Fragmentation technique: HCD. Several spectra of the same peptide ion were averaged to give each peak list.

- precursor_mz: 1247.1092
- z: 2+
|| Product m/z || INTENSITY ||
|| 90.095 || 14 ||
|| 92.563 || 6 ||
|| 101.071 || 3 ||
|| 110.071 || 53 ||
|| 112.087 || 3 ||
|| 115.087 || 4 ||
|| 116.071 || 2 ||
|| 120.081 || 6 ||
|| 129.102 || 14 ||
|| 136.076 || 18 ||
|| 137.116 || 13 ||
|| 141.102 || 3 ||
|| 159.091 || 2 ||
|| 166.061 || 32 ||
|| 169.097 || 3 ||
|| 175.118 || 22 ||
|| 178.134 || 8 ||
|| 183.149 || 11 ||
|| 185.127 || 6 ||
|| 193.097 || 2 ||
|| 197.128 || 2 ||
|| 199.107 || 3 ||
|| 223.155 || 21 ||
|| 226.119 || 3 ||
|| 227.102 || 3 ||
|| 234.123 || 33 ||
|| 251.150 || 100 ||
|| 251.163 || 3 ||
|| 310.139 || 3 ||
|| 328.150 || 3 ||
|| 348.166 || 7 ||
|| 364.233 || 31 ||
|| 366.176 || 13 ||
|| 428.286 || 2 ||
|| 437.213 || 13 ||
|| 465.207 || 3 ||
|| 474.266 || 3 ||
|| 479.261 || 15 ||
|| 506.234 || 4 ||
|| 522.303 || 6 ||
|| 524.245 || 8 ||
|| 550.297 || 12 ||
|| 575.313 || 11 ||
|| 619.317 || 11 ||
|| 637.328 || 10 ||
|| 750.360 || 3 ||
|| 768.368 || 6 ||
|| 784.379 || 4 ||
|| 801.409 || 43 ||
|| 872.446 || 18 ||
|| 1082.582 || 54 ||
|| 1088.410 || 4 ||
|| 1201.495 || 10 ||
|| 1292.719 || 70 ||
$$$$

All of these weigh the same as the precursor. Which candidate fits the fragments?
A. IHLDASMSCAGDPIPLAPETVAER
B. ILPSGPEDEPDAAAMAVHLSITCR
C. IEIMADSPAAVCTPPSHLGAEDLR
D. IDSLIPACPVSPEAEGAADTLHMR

Choice A (IHLDASMSCAGDPIPLAPETVAER).

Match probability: 99%
Interpreted peaks:
y1	175.118
y4	474.266
y5	575.313
y7	801.409
y8	872.446
y10	1082.582
y12	1292.719
b2	251.150
b3	364.233
b4	479.261
b5	550.297
b6	637.328
b7	768.368
b12	1201.495
y7-NH3	784.379
b6-H2O	619.317
b7-H2O	750.360
a2	223.155
a5	522.303
int. AP-CO	141.102
int. AP	169.097
int. LA	185.127
int. PE-CO	199.107
int. PE	227.102
int. PET-H2O	310.139
int. PET	328.150
int. HLD	366.176
int. HLDA	437.213
immonium H	110.071
immonium R-NH3	112.087